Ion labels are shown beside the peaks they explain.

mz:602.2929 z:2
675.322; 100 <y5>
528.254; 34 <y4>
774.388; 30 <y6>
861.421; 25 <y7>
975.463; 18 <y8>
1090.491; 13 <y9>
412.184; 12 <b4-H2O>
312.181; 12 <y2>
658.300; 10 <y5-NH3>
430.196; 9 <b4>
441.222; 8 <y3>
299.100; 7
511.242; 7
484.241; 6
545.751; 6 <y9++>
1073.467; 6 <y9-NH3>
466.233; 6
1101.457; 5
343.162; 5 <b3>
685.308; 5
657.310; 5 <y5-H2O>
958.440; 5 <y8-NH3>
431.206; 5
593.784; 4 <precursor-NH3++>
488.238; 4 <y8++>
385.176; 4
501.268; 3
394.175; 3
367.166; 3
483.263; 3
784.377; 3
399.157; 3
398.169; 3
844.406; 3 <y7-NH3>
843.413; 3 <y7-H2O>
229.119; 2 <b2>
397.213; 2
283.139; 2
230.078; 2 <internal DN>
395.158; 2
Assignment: LDNSVFSEHR
Posterior probability: 0.99
Alternatives: none in contention
Modified residues: none
Theoretical neutral mass: 1202.5680 Da
Matched intensity: 82%
Backbone bonds with an ion: 8 of 9
Observed mass: 1202.571 Da

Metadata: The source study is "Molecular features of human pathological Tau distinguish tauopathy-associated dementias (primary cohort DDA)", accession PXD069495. Sample: Homo sapiens. The peptides come from proteins digested with trypsin. Spectra were acquired on timsTOF Pro.